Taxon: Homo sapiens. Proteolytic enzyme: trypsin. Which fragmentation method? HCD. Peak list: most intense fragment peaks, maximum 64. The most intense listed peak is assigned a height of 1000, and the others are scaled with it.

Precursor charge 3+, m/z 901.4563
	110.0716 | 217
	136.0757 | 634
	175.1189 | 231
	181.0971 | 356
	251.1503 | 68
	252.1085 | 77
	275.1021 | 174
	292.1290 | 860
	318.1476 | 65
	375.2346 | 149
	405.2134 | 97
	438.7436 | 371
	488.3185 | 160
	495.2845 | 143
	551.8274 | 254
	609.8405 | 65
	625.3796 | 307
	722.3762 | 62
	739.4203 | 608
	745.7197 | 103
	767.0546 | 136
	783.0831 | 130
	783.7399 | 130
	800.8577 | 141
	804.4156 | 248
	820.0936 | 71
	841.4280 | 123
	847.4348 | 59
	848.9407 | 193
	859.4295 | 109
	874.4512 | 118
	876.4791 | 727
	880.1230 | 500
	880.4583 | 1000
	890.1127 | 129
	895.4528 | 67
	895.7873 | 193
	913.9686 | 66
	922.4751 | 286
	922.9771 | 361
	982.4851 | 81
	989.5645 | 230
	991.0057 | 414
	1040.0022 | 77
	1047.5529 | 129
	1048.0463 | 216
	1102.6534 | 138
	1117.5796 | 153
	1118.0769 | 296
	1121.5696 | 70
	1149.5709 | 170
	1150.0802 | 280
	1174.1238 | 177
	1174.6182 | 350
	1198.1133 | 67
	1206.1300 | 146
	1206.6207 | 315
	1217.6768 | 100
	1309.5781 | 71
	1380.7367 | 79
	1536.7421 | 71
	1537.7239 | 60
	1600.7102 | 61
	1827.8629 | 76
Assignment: YQLGM(ox)LHFSTQYDLLHNHLTVR (confident)
Molecular formula: C122H184N34O34S; Mass error: +1.3 ppm; Protein match: Synaptotagmin-17 (SYT17, Q9BSW7); Order taken from the database: Y1-Q2, G4-M5, S9-Q11, T20-V21
Peak assignments: 175.1189 is y1 | 375.2346 is y3 | 488.3185 is y4 | 625.3796 is y5 | 739.4203 is y6 | 876.4791 is y7 | 438.7436 is y7(2+) | 989.5645 is y8 | 495.2845 is y8(2+) | 1102.6534 is y9 | 551.8274 is y9(2+) | 1217.6768 is y10 | 1380.7367 is y11 | 848.9407 is y14(2+) | 922.4751 is y15(2+) | 991.0057 is y16(2+) | 1047.5529 is y17(2+) | 1149.5709 is y19(2+) | 804.4156 is y20(3+) | 292.1290 is b2 | 405.2134 is b3 | 1600.7102 is b13 | 800.8577 is b13(2+) | 913.9686 is y15-17(2+) | 1117.5796 is y19-64(2+) | 275.1021 is b2-17 | 880.1230 is precursor-64(3+) | 895.4528 is precursor-18(3+) | 895.7873 is precursor-17(3+) | 251.1503 is internal LH | 252.1085 is internal HN | 318.1476 is internal LGM(ox) | 110.0716 is immonium H | 136.0757 is immonium Y | 880.4583 is precursor-64(3+)+i | 922.9771 is y15(2+)+i | 1048.0463 is y17(2+)+i | 1118.0769 is y19-64(2+)+i | 1150.0802 is y19(2+)+i